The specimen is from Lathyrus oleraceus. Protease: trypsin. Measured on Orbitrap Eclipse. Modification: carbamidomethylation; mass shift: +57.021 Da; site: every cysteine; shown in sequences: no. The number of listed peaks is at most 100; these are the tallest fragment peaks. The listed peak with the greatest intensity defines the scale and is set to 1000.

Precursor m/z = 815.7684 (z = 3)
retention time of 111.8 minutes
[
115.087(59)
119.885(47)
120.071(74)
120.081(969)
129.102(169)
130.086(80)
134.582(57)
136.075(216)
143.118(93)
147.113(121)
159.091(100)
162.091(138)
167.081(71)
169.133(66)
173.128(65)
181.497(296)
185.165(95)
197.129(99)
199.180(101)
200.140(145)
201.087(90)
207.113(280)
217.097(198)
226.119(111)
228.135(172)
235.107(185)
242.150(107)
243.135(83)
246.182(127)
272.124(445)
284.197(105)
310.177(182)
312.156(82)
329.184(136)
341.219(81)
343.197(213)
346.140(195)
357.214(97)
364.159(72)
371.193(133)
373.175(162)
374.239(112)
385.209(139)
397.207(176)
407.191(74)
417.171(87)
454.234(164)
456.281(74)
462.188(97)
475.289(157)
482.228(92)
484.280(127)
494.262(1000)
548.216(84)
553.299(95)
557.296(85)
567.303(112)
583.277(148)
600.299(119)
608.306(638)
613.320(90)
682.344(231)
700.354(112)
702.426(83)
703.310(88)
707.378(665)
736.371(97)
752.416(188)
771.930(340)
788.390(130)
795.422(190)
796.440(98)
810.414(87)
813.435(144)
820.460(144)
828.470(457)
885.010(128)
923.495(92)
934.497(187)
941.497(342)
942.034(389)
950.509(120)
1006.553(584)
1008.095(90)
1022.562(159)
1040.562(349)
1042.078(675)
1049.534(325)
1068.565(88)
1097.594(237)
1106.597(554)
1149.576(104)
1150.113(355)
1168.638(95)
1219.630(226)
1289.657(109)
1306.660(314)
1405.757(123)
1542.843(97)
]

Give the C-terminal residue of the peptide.
Lysine (K).

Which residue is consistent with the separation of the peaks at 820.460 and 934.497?
The spacing of 114.037 matches asparagine (N), whose residue mass is 114.043.

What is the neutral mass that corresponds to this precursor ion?
2444.283 Da; that is (m/z − 1.00728) times 3.

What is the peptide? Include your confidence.
VGDVIESIQVVSGLDNLVNPSYK (prob. 0.99)

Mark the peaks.
mz,ion
129.10,a2
130.09,y1-NH3
136.08,immonium Y
147.11,y1
272.12,b3
310.18,y2
329.18,internal SIQ
341.22,internal IQV
343.20,a4
357.21,internal VSGL
371.19,b4
373.18,internal SGLD
385.21,internal GDVI
397.21,y3
456.28,a5
484.28,b5
494.26,y4
608.31,y5
613.32,b6
682.34,b7-H2O
700.35,b7
707.38,y6
795.42,b8-H2O
813.44,b8
820.46,y7
923.50,b9-H2O
934.50,y8
941.50,b9
1022.56,b10-H2O
1040.56,b10
1049.53,y9
1219.63,y11
1289.66,y12-NH3
1306.66,y12

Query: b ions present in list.
b3, b4, b5, b6, b7, b8, b9 and b10.